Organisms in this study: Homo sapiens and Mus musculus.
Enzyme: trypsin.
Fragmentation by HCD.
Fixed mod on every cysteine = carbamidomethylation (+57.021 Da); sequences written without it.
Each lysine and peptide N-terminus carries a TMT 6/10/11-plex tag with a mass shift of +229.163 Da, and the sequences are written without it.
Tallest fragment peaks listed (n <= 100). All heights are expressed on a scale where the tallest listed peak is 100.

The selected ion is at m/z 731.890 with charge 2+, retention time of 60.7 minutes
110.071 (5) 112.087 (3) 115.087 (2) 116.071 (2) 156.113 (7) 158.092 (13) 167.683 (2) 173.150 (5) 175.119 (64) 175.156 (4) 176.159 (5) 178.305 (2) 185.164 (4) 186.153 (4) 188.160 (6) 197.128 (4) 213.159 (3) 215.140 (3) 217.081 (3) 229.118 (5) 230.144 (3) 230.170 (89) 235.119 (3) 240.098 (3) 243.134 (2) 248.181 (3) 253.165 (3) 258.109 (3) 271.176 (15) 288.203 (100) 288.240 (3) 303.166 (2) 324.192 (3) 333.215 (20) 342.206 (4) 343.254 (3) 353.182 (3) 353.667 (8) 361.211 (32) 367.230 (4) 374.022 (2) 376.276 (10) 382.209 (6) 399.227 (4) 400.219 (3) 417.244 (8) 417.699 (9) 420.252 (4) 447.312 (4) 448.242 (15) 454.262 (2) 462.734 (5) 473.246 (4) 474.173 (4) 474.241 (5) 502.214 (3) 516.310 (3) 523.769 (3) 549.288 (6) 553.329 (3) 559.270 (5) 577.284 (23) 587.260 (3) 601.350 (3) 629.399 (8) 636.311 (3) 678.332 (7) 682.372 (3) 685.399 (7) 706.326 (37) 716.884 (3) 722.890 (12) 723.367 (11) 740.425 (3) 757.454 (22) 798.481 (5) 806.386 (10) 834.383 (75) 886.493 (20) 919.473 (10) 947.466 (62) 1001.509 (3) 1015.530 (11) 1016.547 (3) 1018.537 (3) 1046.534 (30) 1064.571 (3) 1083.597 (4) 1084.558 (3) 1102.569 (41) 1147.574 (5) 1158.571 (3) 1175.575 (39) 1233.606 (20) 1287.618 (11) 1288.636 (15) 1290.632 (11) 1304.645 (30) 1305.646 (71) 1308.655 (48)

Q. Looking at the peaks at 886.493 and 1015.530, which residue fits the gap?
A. gap=129.037; residue=glutamate (E); residue mass=129.043

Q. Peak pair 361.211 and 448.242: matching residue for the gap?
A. The spacing of 87.031 matches serine (S), whose residue mass is 87.032.

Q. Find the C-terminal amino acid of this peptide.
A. Residue: arginine (R).

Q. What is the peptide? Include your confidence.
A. MSEEQLVELR (99%)

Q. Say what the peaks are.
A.
mz,ion
112.087,immonium R-NH3
158.092,y1-NH3
175.119,y1
185.164,LV-CO internal
213.159,LV internal
215.140,EL-CO internal
217.081,SE internal
229.118,VE internal
230.170,tag ion
240.098,EQ-H2O internal
243.134,EL internal
258.109,EQ internal
271.176,y2-NH3
288.203,y2
333.215,a1
361.211,b1
400.219,y3-NH3
417.244,y3
448.242,b2
516.310,y4
549.288,a3
559.270,b3-H2O
577.284,b3
629.399,y5
678.332,a4
706.326,b4
722.890,prec-H2O++
740.425,y6-NH3
757.454,y6
806.386,a5
834.383,b5
886.493,y7
919.473,a6
947.466,b6
1015.530,y8
1018.537,a7
1046.534,b7
1084.558,y9-H2O
1102.569,y9
1175.575,b8

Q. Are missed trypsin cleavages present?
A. No, none.

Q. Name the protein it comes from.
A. Spermatogenesis-associated serine-rich protein 2 (Spats2, Q8K1N4, Mus musculus), residues 323 to 332.

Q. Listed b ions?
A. b1, b2, b3, b4, b5, b6, b7 and b8.

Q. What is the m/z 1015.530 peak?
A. m/z 1015.530: y8, the last 8 residues (EEQLVELR), charge 1+.